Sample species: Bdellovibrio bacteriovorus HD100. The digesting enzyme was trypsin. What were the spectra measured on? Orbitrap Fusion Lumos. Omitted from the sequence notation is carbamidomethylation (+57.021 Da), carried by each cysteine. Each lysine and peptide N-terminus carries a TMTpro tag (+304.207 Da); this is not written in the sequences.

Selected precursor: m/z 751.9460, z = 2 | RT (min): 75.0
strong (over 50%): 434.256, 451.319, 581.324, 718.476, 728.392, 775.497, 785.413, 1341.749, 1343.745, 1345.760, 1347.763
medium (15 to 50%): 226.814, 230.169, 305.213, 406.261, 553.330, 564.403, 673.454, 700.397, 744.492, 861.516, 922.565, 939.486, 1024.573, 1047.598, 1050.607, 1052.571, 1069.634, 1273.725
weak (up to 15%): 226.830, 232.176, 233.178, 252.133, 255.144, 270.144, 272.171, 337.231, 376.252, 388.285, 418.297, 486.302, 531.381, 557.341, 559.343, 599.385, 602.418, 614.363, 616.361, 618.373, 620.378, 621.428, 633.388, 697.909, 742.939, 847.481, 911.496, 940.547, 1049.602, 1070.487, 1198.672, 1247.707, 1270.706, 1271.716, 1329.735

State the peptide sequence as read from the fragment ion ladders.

A precursor at m/z 751.9460 with charge 2+ means a neutral mass of 1501.877 Da.

y fragments, read from the C-terminus, starting with one water and one proton (19.018):
y1 451.319: +432.301 = K(+304.21)
y2 564.403: +113.084 = L/I
y3 621.428: +57.025 = G
y4 718.476: +97.048 = P
y5 775.497: +57.021 = G
y6 922.565: +147.068 = F
y7 1069.634: +147.069 = F
From the final y ion to the whole peptide (MH+): 433.25 = E with the terminal +304.21

Series: b; read from: N-terminus; start: a proton (1.007):
b1 434.256: +433.249 = E with the terminal +304.21
b2 581.324: +147.068 = F
b3 728.392: +147.068 = F
b4 785.413: +57.021 = G
b6 939.486: +154.073 = perhaps G + P (order unknown)
b7 1052.571: +113.085 = L/I
From the final b ion to the full peptide (MH+, water subtracted): 432.30 = K(+304.21)

Match: EFFGPGLK, calculated mass 1501.879 Da. Telling L from I takes more than these masses.

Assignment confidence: firm
Peak identities: intact tag at 305.21 | a1 at 406.26 | b1 at 434.26 | y1 at 451.32 | a2 at 553.33 | y2 at 564.40 | b2 at 581.32 | y3 at 621.43 | a3 at 700.40 | y4 at 718.48 | b3 at 728.39 | precursor-18^2 at 742.94 | y5 at 775.50 | b4 at 785.41 | a6 at 911.50 | y6 at 922.57 | b6 at 939.49 | a7 at 1024.57 | b7 at 1052.57 | y7 at 1069.63
Likely interfering peptide: ASLGVDKDVYLTIPR (3+), giving y2 at 272.17 | y4 at 486.30 | y5 at 599.39 | b4 at 633.39 | b6 at 847.48 | y7 at 861.52